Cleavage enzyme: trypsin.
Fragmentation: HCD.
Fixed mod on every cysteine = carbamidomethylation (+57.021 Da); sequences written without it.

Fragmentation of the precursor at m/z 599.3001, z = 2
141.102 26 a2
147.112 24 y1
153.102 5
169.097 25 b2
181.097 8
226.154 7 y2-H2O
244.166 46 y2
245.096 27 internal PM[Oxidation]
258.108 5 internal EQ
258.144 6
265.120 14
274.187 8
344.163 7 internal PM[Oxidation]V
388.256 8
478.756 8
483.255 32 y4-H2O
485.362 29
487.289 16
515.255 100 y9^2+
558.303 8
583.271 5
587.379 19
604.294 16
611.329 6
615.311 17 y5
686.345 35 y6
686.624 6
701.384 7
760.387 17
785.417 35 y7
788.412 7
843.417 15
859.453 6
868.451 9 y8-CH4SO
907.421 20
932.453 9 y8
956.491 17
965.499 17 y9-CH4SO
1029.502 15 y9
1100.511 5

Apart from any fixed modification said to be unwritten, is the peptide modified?
The answer is yes: oxidation on M4.

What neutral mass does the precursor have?
1196.586 Da; that is (m/z − 1.00728) times 2.

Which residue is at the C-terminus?
Lysine [K].

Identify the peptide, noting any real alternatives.
PAPM[Oxidation]VANEQPK - 99%

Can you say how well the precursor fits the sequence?
The calculated m/z comes out at 599.3003, for an error of -0.3 ppm.